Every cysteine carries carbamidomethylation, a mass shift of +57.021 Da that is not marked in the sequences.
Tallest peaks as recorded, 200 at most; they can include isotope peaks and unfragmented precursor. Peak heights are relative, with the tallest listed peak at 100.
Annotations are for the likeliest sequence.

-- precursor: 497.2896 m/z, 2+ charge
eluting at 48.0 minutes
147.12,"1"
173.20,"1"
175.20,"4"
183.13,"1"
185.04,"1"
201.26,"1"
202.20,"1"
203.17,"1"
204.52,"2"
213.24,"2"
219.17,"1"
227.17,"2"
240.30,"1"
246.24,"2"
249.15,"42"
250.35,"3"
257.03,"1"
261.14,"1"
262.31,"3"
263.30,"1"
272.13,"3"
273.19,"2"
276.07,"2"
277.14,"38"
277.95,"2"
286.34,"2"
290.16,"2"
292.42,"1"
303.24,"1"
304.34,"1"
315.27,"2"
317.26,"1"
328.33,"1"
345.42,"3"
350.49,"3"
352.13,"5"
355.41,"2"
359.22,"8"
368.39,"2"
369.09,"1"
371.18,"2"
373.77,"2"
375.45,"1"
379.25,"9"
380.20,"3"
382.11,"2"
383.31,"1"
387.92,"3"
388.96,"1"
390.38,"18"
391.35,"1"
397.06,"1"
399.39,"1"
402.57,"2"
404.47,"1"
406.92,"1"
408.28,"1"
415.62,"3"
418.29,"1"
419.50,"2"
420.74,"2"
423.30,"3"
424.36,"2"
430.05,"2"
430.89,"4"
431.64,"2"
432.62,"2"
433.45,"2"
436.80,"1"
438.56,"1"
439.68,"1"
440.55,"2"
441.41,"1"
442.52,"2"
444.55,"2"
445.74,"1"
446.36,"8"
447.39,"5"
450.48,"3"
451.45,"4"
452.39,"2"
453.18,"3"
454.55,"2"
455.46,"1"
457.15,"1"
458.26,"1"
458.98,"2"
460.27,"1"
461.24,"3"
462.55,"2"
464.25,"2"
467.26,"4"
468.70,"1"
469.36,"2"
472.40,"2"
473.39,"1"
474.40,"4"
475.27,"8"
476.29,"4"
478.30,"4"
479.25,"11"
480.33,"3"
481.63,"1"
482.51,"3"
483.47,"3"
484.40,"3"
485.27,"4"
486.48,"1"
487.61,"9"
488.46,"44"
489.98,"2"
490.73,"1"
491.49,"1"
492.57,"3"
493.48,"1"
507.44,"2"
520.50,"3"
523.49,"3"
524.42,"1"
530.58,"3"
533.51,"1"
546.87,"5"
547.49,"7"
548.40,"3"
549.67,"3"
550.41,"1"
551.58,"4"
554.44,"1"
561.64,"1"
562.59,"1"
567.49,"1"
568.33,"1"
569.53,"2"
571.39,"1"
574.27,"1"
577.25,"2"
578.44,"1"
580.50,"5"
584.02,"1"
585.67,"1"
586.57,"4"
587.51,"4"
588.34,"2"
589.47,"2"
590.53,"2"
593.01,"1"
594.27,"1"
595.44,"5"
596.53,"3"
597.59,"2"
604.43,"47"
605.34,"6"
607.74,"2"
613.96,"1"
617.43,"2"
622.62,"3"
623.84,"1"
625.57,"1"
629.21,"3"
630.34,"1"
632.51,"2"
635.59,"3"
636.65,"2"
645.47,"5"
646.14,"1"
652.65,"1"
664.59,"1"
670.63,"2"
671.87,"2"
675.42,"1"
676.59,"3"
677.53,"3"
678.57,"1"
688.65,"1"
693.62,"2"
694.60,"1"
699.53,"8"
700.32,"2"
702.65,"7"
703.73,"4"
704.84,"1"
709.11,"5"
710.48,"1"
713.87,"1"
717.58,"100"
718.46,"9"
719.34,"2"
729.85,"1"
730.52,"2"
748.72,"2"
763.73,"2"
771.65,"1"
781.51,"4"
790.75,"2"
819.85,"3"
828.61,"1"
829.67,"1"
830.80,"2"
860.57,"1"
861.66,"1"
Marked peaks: y1 = 175.20; y4 = 446.36; y5 = 547.49; y6 = 604.43; y7 = 717.58; b2 = 277.14; b3 = 390.38; y7-H2O = 699.53; a2 = 249.15; precursor-H2O²⁺ = 488.46; b3 iso1 = 391.35; y6 iso1 = 605.34; y7 iso1 = 718.46
Candidate peptides:
#1 YLLGTSLAR, 90%
Elemental formula: C45H76N12O13
Error: -0.8 ppm
Share of listed intensity explained: 44%
Cleavages seen: 5 of 8
Precursor neutral mass: 992.565 Da
Stretches of unproven order: Y1-L2, S6-A8

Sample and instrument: Sample origin: Homo sapiens. The digest was prepared with trypsin. Which instrument? LTQ Orbitrap XL. Fragment m/z values are accurate only to about 0.5.